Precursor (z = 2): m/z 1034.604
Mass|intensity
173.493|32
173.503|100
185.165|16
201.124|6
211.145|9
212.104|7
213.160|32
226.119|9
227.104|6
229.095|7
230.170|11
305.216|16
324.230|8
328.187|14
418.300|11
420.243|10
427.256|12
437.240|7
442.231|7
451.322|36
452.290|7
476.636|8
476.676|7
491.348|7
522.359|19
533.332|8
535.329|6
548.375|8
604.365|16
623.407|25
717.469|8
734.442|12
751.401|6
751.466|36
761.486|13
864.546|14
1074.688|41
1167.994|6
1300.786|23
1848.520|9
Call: VLVDINNPEPLIQTAK(tmtpro)
Confidence: 98%
Mods: a TMTpro tag on K16 | Formula: C87[13C]7H159N21[15N]2O28 | Bonds covered: 9 of 15 | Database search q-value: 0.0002 | Taxon: Mus musculus | Observed mass: 2067.193 Da | Order taken from the database: V1-L2, V3-D4, I5-N7, P8-E9, P10-L11
Marked peaks: a(2) = 185.165 | internal PL = 211.145 | internal NP = 212.104 | b(2) = 213.160 | internal PE = 227.104 | internal NN = 229.095 | intact tag = 305.216 | internal PLI = 324.230 | internal LVD = 328.187 | b(4) = 427.256 | internal PEPL = 437.240 | internal VDIN = 442.231 | y(1) = 451.322 | internal PLIQ = 452.290 | y(2) = 522.359 | y(3) = 623.407 | y(4)-NH3 = 734.442 | b(7)-NH3 = 751.401 | y(4) = 751.466 | y(5) = 864.546 | y(7) = 1074.688 | y(9) = 1300.786

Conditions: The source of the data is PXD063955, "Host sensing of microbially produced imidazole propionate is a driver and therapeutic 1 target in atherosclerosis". Source organism: Mus musculus. The digesting enzyme was trypsin. Instrument and fragmentation method: Orbitrap Fusion, HCD.